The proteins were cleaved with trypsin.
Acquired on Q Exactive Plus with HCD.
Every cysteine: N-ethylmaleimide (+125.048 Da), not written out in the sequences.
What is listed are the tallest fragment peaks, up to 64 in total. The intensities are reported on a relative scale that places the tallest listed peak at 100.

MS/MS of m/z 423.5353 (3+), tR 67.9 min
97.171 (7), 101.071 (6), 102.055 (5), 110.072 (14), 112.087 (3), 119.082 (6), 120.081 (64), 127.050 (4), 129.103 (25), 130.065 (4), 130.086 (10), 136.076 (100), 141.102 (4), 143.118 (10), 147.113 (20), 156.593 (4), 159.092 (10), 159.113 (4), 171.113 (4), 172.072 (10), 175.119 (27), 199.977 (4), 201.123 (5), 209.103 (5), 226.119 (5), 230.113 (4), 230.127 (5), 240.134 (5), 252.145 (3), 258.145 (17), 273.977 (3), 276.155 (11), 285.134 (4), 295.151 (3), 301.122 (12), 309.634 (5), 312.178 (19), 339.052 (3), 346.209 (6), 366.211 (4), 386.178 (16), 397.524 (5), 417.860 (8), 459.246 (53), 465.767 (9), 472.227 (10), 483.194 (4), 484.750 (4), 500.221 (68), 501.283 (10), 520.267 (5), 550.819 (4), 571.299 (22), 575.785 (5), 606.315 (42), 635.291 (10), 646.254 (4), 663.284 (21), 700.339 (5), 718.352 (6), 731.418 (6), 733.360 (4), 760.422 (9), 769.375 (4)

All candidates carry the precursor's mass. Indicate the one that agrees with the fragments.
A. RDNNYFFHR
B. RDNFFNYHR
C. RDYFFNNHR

It's A: RDNNYFFHR.

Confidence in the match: 0.99
Explained peaks:
imm H	110.07
imm R-NH3	112.09
imm F	120.08
imm Y	136.08
y2(2+)	156.59
y1	175.12
y3(2+)	230.13
FH internal	285.13
y2-NH3	295.15
y2	312.18
b3	386.18
parent-NH3(3+)	417.86
y3	459.25
a4	472.23
b4-NH3	483.19
b4	500.22
y4	606.32
a5	635.29
b5-NH3	646.25
b5	663.28
y5	769.38